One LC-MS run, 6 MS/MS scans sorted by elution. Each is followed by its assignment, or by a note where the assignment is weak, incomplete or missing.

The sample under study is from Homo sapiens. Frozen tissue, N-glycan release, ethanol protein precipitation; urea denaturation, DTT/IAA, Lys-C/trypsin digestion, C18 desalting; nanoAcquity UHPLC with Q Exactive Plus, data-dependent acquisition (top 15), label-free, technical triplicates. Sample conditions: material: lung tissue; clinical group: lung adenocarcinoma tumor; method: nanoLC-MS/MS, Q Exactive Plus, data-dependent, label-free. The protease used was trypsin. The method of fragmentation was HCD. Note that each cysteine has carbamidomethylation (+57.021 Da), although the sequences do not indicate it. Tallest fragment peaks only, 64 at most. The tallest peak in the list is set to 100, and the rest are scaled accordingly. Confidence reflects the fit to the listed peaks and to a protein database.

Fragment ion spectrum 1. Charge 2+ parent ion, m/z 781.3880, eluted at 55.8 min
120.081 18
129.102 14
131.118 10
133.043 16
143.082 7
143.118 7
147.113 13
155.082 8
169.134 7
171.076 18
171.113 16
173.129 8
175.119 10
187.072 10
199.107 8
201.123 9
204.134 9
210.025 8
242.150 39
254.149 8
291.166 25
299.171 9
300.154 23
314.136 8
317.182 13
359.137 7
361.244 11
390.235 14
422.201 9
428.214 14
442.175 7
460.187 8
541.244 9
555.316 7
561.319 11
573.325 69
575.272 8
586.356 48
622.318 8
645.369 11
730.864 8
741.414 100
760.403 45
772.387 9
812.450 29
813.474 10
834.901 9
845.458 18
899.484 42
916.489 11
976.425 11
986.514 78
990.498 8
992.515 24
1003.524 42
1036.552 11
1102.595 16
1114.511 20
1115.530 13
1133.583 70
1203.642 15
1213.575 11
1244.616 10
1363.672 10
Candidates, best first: {"ADLQFSSAPAPDTLK picked at isotope +1": "85%", "something else": "15%"}
Peak identities: 741.414 y7 | 986.514 y10 | 1133.583 y11 | 573.325 y5 | 899.484 y9 | 242.150 int. LQ | 812.450 y8 | 300.154 b3 | 120.081 immonium F | 129.102 y1-H2O | 428.214 b4 | 147.113 y1 | 361.244 y3 | 187.072 b2 | 1244.616 y12-NH3 | 772.387 precursor-NH3^2 | 314.136 int. PDT | 622.318 y12-H2O^2 | 555.316 y5-H2O

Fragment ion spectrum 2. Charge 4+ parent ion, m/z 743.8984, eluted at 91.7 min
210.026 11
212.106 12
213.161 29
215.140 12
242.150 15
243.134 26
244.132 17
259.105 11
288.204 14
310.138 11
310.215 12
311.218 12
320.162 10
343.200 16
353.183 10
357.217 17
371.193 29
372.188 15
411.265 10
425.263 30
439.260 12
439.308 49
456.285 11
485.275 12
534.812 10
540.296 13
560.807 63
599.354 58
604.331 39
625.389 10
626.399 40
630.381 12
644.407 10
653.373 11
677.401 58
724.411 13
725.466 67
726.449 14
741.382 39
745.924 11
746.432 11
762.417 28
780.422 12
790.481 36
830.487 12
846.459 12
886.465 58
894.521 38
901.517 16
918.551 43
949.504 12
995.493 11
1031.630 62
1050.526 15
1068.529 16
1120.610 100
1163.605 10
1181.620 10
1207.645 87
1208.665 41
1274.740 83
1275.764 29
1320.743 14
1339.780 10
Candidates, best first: {"AGLELGAEPETIVNSGLISPEGLAIDHIR picked at isotope +1": "90%"}
Peak identities: 1120.610 y10 | 1207.645 y11 | 560.807 y10^2 | 741.382 b8 | 604.331 y11^2 | 894.521 y8 | 425.263 y3 | 371.193 b4 | 1068.529 b11 | 343.200 a4 | 372.188 int. NSGL | 242.150 b3 | 1050.526 b11-H2O | 288.204 y2 | 1320.743 y12 | 540.296 y4 | 724.411 y6 | 846.459 y16^2 | 780.422 y15-H2O^2 | 653.373 y5 | 746.432 y14^2 M+1 | 745.924 y14^2 | 259.105 int. NSG | 1181.620 b12 | 1163.605 b12-H2O | 411.265 int. LISP | 353.183 b4-H2O

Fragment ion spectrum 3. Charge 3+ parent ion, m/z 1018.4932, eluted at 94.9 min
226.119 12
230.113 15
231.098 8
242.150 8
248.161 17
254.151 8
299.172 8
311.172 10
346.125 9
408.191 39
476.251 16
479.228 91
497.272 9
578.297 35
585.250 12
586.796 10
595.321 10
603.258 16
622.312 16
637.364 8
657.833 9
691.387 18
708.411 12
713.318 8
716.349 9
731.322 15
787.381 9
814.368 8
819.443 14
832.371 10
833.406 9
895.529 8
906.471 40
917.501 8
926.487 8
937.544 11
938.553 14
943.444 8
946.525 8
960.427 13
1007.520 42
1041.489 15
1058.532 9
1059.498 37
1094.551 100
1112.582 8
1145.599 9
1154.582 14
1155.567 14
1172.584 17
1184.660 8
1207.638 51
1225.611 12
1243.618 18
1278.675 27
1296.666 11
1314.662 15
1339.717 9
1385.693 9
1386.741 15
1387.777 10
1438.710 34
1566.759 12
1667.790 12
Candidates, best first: {"TEDSGLQTQVIAAATQCALSTSQLVACTK picked at isotope +1": "75%", "TEDSGLQTQVIAAATQ[Deamidated]CALSTSQLVACTK": "15%"}
Peak identities for the leading candidate: 1094.551 y10 | 479.228 y4 | 1207.638 y11 | 1007.520 y9 | 906.471 y8 | 408.191 y3 | 1059.498 b10 | 578.297 y5 | 1438.710 y13 | 1278.675 y12 | 1243.618 b12 | 691.387 y6 | 248.161 y2 | 1172.584 b11 | 603.258 b6 | 731.322 b7 | 1041.489 b10-H2O | 230.113 int. QT | 1314.662 b13 | 1154.582 b11-H2O | 819.443 y7 | 960.427 b9 | 1566.759 y14 | 585.250 b6-H2O | 832.371 b8 | 595.321 y11-H2O^2 | 1385.693 b14 | 346.125 b3 | 713.318 b7-H2O | 299.172 int. GLQ | 231.098 b2 | 242.150 int. LQ

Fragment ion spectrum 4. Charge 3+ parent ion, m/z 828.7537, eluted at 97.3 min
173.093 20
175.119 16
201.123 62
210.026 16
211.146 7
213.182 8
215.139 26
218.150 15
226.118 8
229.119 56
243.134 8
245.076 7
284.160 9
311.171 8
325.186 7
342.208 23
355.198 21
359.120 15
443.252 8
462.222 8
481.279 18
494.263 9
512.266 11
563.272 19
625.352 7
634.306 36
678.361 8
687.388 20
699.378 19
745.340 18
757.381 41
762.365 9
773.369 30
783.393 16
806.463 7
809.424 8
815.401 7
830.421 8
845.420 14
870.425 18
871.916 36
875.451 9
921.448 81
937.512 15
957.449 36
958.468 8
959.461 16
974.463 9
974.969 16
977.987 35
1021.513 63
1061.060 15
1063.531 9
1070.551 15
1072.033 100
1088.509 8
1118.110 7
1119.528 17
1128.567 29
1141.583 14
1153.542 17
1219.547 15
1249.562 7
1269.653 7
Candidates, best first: {"DIITSIVNDLNIREN[Deamidated]NCPVGAR": "60%", "DIITSIVNDLN[Deamidated]IRENNCPVGAR": "25%", "something else": "15%"}
The site of the modification is ambiguous.
Peak identities for the leading candidate: 1072.033 y19^2 | 921.448 y16^2 | 1021.513 y18^2 | 201.123 a2 | 229.119 b2 | 757.381 y13^2 | 871.916 y15^2 | 977.987 y17^2 | 773.369 y7 | 1128.567 y20^2 | 215.139 int. IT | 342.208 b3 | 175.119 y1 | 359.120 int. EN[Deamidated]N | 512.266 b5-H2O | 1063.531 y19-NH3^2 | 443.252 b4 | 625.352 b6-H2O | 245.076 int. EN[Deamidated] | 325.186 int. PVGA

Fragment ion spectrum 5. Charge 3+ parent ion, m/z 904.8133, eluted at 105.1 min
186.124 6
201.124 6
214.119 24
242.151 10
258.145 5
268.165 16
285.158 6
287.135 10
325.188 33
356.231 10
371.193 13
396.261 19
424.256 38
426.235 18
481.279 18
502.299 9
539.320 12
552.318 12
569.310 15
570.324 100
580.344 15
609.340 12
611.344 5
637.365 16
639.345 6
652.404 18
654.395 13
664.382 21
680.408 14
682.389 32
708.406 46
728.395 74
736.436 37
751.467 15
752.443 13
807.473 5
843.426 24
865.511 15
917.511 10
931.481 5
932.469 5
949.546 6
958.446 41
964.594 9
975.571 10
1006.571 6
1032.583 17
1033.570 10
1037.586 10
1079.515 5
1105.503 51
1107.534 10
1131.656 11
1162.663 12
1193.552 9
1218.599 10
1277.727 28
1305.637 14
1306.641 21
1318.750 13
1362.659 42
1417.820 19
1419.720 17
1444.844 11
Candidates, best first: {"AAAPGTAVLLVTANVGSLFDDPENLQK picked at isotope +1": "85%", "something else": "15%"}
Peak identities: 728.395 y6 | 1105.503 y9 | 1362.659 y12 | 958.446 y8 | 843.426 y7 | 214.119 b3 | 1306.641 y11 M+1 | 426.235 int. PGTAV | 865.511 b10 | 1305.637 y11 | 752.443 b9 | 539.320 int. PGTAVL | 1218.599 y10 | 287.135 int. TAN | 964.594 b11 | 502.299 y4 | 639.345 b8 | 285.158 int. ANV | 186.124 a3 | 258.145 y2-NH3

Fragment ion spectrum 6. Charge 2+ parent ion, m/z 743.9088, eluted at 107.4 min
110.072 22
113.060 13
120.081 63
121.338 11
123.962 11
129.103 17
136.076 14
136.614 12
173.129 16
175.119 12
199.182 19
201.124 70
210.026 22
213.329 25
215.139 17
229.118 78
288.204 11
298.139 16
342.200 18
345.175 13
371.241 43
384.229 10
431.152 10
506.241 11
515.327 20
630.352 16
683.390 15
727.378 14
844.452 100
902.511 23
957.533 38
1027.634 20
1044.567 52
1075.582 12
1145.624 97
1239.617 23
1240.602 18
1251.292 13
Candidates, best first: {"DIITSIVN[Deamidated]DLNIR": "99%"}
Peak identities: 844.452 y7 | 1145.624 y10 | 229.118 b2 | 201.124 a2 | 1044.567 y9 | 957.533 y8 | 515.327 y4 | 342.200 b3 | 215.139 int. IT | 630.352 y5 | 727.378 y6-H2O | 175.119 y1 | 288.204 y2